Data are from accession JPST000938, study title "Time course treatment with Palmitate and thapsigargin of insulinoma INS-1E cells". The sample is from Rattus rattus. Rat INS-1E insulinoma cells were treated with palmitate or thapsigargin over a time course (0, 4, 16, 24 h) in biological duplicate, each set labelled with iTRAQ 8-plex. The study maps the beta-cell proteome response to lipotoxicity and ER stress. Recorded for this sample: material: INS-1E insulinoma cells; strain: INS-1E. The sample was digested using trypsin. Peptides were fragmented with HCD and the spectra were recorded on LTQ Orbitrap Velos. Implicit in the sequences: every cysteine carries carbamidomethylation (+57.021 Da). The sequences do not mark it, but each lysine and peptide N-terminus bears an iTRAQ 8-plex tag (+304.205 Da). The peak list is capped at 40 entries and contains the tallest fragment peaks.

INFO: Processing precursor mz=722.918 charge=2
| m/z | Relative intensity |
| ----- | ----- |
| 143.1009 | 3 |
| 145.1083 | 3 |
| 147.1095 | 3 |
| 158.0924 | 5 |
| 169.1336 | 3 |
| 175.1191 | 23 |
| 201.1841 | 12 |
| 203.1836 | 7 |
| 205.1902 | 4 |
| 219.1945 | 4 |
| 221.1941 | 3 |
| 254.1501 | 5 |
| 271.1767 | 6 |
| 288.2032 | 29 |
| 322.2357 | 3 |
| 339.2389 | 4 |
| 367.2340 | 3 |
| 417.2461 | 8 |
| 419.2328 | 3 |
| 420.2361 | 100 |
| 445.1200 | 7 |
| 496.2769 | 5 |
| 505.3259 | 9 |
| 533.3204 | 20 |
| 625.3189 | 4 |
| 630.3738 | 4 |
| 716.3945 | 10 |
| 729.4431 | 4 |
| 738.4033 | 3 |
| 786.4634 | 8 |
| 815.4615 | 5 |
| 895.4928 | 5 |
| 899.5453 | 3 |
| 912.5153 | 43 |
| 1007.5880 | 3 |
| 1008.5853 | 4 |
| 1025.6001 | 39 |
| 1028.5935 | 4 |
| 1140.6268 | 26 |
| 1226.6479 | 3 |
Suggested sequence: DLPVGLEELR
Match confidence: 99%
Bond coverage: 9 of 9; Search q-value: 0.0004; Observed mass: 1443.821 Da
Peak assignments:
m/z 175.1191: y1
m/z 288.2032: y2
m/z 417.2461: y3
m/z 716.3945: y6
m/z 815.4615: y7
m/z 912.5153: y8
m/z 1025.6001: y9
m/z 420.2361: b1
m/z 533.3204: b2
m/z 630.3738: b3
m/z 729.4431: b4
m/z 786.4634: b5
m/z 899.5453: b6
m/z 1028.5935: b7
m/z 158.0924: y1-NH3
m/z 271.1767: y2-NH3
m/z 895.4928: y8-NH3
m/z 1007.5880: y9-H2O
m/z 505.3259: a2
m/z 254.1501: int. PVG
m/z 367.2340: int. LPVG
m/z 496.2769: int. PVGLE
m/z 625.3189: int. PVGLEE
m/z 1008.5853: y9-H2O isotope